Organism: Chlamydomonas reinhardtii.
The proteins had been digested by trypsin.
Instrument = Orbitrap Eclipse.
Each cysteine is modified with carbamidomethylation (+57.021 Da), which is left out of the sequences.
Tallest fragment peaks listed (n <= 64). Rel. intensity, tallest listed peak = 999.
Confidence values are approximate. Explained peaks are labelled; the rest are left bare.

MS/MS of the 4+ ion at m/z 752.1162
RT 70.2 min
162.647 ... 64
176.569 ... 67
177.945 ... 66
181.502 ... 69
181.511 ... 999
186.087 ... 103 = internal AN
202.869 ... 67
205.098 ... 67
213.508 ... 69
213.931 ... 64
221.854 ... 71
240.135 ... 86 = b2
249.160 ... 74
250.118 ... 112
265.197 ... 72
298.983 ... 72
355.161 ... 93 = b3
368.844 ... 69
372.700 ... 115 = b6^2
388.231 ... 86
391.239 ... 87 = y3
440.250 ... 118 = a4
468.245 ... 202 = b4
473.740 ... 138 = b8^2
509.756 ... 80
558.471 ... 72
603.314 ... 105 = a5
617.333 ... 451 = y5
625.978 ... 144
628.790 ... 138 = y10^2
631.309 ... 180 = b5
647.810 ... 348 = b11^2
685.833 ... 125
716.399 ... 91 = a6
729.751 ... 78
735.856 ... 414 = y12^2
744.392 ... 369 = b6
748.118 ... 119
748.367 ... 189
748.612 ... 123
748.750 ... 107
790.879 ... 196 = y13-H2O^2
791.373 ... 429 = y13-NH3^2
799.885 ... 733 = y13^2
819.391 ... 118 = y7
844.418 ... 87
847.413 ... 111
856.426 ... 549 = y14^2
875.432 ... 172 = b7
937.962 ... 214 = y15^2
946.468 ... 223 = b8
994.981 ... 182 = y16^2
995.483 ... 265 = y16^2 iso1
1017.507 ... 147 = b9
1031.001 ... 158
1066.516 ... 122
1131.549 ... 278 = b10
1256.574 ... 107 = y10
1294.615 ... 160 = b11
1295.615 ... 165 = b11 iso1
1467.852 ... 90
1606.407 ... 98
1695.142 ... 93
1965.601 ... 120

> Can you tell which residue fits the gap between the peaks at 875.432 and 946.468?
Difference 71.036, in line with alanine (A) (residue mass 71.037).

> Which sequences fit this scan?
[-17.0265]-QKDIYLMAANYLQTLNWHSDPELMK
Reliability: firm

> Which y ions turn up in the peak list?
y3, y5, y7, y10, y12, y13, y14, y15 and y16.

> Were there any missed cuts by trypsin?
The chain stayed uncut after K2, which makes 1.